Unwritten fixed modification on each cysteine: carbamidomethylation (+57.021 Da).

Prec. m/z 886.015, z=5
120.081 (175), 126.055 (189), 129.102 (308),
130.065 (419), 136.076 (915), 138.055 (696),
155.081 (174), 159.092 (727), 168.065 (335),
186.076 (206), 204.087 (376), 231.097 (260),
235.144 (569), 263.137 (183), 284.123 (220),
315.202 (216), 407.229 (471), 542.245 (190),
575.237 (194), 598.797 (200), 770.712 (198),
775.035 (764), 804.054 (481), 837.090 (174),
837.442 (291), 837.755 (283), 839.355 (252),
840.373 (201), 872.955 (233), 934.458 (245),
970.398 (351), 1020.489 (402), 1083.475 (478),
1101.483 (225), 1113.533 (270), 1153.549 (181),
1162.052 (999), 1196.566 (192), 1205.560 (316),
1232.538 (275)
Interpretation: VYPGEQYTYMLLATEEQSPGEGDGNCVTRIYHSHIDAPK
Probability correct: 0.60
Identified fragments: y1-H2O 129.102, imm(Y) 136.076, internal PG 155.081, internal TE 231.097, a2 235.144, b2 263.137, internal PGE 284.123, y3 315.202, y21(3+) 775.035, y22(3+) 804.054, y16(2+) 934.458, y18(2+) 1020.489, b9-H2O 1083.475, b9 1101.483, y20(2+) 1113.533, y21-NH3(2+) 1153.549, y21(2+) 1162.052, y22-H2O(2+) 1196.566, y22(2+) 1205.560, b10 1232.538

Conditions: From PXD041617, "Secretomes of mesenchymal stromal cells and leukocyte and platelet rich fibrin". The specimen is from Homo sapiens. The sample: material: L-PRF conditioned medium; extract: conditioned medium, 3 kDa ultrafiltration. The protein sample was treated with trypsin for digestion. Acquisition details: instrument LTQ Orbitrap Elite, fragmentation HCD.